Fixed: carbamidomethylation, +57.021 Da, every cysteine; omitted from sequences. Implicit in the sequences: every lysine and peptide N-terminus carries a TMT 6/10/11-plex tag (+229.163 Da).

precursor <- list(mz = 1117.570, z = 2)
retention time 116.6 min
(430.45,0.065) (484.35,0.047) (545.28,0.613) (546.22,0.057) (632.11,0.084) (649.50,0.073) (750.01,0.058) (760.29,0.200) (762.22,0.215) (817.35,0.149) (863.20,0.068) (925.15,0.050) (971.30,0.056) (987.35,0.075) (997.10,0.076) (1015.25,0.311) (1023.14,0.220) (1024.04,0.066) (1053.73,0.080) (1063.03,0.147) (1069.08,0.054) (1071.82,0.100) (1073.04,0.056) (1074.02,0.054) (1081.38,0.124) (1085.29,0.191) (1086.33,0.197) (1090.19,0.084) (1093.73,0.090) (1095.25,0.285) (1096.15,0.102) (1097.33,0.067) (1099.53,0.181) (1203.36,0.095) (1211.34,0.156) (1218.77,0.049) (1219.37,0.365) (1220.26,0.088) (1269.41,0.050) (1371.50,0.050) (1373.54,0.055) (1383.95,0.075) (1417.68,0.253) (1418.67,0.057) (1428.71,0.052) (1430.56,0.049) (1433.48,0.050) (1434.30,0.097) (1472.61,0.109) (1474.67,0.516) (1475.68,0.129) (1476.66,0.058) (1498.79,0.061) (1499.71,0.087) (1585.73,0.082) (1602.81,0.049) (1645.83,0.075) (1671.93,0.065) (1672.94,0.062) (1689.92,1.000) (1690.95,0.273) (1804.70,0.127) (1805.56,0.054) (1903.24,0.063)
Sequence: TVDSQGPTPVCTPTFLER
Estimated confidence: near certain, 99%
Competing matches: none found
Modified residues: only the fixed ones | Chemical formula: C94[13C]4H157N24[15N]O32S | Share of listed intensity explained: 61% | Bonds covered: 9 of 17 | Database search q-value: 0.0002 | Protein match: MKI67 FHA domain-interacting nucleolar phosphoprotein (NIFK, Q9BYG3) | Protein's organism: Homo sapiens
Peak labels:
545.28,b3
632.11,b4
760.29,b5
762.22,y6
817.35,b6
863.20,y7
987.35,a8
1015.25,b8
1023.14,y8
1024.04,y8 13C
1211.34,b10
1219.37,y10
1220.26,y10 13C
1371.50,b11
1417.68,y12
1418.67,y12 13C
1472.61,b12
1474.67,y13
1475.68,y13 13C
1585.73,y14-NH3
1602.81,y14
1689.92,y15
1690.95,y15 13C
1804.70,y16
1805.56,y16 13C

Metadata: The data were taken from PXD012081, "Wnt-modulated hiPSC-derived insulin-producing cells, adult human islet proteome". Source organism: Homo sapiens. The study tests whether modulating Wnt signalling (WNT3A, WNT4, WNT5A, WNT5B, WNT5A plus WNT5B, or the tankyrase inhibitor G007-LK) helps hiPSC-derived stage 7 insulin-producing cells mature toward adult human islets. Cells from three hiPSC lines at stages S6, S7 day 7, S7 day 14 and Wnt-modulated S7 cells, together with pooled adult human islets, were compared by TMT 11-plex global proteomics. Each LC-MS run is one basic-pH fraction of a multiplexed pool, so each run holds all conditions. Cleavage enzyme: trypsin. Mass spectrometer Orbitrap Fusion, fragmentation CID. Expect fragment mass errors of up to 0.5 m/z.